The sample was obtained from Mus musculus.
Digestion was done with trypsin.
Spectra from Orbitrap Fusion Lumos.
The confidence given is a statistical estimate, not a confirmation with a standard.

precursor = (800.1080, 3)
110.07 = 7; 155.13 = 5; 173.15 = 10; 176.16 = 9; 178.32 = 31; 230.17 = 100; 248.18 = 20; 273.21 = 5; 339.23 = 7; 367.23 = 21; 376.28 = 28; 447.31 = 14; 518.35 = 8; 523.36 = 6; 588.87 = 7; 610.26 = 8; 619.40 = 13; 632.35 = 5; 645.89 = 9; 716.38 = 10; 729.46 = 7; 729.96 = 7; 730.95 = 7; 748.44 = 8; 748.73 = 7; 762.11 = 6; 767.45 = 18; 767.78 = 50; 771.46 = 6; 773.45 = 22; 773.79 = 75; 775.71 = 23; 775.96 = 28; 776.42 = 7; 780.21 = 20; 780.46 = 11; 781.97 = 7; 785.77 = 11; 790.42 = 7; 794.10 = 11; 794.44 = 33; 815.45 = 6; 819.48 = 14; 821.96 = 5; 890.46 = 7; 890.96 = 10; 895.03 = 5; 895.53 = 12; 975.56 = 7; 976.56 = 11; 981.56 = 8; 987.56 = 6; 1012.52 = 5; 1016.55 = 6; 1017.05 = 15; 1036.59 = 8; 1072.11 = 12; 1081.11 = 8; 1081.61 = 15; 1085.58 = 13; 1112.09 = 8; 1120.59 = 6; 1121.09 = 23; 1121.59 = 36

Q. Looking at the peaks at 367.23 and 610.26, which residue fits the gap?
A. With a residue mass of 243.03, tyrosine (Y) with phosphorylation matches the gap of 243.03.

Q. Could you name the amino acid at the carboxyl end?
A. Lysine (K).

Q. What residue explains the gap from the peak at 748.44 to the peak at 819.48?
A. The step is 71.04; alanine (A) has residue mass 71.04 and matches it.

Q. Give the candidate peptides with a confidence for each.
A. {"(+229.16)-HY(+79.97)GGLTGLNK(+229.16)AETAAK(+229.16)": 0.98}

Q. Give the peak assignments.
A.
* 230.17 = intact tag
* 767.78 = precursor-H3PO4 3+ iso1
* 794.44 = precursor-NH3 3+
* 376.28 = y1
* 367.23 = b1
* 767.45 = precursor-H3PO4 3+
* 1017.05 = y15 2+ iso1
* 447.31 = y2
* 819.48 = y6
* 619.40 = y4
* 794.10 = precursor-H2O 3+
* 890.96 = b12 2+ iso1
* 645.89 = y8 2+
* 518.35 = y3
* 610.26 = b2
* 748.44 = y5
* 730.95 = y10 2+
* 110.07 = H immonium
* 790.42 = b10 2+
* 890.46 = b12 2+
* 588.87 = y7 2+
* 339.23 = a1
* 1016.55 = y15 2+
* 895.03 = y14 2+

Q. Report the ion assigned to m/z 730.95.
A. Ion: y10 2+. m/z: 730.95. Corresponds to the last 10 residues (GLNKAETAAK), charge 2+.